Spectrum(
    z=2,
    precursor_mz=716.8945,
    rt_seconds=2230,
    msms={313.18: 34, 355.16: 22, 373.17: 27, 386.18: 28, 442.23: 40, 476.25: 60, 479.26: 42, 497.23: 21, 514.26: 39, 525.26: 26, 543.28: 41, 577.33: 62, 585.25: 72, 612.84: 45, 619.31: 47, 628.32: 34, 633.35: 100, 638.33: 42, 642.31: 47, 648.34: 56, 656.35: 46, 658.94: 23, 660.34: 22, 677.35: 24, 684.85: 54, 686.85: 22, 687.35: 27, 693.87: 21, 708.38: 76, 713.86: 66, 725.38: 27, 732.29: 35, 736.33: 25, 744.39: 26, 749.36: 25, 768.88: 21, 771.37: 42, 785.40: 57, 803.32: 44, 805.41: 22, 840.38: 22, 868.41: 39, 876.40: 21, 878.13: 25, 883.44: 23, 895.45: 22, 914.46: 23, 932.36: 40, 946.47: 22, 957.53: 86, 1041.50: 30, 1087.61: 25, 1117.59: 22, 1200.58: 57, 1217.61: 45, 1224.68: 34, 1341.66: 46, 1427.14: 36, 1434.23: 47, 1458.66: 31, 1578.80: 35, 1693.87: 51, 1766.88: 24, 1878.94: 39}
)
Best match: HAHKLRVDPVNF - 90%
Elemental formula: C65H101N21O16 | Calculated monoisotopic mass: 1431.7735 Da | Precursor error: +0.6 ppm | Explained intensity: 16% | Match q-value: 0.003 | Order not shown by the fragments: H1-A2, K4-D8, P9-V10, N11-F12
Identified fragments:
mz,ion
476.25,y4
577.33,b10²⁺
612.84,y10²⁺
708.38,precursor-NH3²⁺
957.53,b8
1087.61,y9
1224.68,y10

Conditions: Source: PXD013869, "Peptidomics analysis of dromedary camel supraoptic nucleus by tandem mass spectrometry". This one is from Camelus dromedarius. The sample: run type: fraction series; material: supraoptic nucleus; setting: winter; extract: aqueous 2,5-dihydroxybenzoic acid extract, C18 HPLC fraction. Keep in mind that nobody digested this sample with a protease before measuring it. Acquisition was done on impact HD.